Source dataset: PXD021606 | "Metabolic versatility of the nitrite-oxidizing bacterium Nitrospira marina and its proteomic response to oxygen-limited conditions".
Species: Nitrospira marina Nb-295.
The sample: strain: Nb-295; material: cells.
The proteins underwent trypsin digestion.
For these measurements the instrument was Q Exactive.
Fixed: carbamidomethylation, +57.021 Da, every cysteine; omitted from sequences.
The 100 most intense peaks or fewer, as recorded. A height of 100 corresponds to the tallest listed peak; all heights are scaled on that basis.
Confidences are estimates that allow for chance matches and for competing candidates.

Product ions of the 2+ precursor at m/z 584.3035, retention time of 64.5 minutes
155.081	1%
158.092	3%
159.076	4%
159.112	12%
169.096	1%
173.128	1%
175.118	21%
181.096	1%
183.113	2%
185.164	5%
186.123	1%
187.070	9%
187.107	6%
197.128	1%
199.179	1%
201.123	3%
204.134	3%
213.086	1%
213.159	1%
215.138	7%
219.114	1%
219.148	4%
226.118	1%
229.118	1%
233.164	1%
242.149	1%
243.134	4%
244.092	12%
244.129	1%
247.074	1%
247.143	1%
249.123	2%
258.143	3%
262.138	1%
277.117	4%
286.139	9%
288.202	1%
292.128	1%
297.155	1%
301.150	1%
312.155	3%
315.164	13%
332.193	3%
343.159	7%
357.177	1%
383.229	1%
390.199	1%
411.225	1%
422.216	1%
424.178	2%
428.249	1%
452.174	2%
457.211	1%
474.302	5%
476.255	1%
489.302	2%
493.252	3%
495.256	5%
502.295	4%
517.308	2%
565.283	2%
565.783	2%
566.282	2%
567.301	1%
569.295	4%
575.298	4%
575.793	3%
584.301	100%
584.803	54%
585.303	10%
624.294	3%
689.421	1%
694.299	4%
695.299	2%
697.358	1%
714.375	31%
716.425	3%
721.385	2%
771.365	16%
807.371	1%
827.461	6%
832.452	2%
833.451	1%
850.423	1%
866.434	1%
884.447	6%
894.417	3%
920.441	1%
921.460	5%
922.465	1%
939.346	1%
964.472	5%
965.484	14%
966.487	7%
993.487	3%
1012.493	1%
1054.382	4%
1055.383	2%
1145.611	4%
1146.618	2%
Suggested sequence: SVNELELSVR and a sodium ion in place of a proton (+21.982 Da), position not fixed by the fragments (90%)
Precursor neutral mass: 1166.592 Da
Interpreted peaks: y(1)-NH3 158.09 | a(2) 159.11 | b(2)-H2O 169.10 | y(1) 175.12 | b(2) 187.11 | b(3) 301.15 | a(4) 424.18 | b(4) 452.17 | y(4) 474.30 | precursor-H2O²⁺ 575.30 | precursor²⁺ 584.30 | precursor²⁺+i 584.80 | precursor²⁺+2i 585.30 | b(6) 694.30 | b(6)+i 695.30 | y(6) 716.43 | y(7)-NH3 850.42 | b(8) 894.42 | y(8)-NH3 964.47 | a(9) 965.48 | a(9)+i 966.49 | b(9) 993.49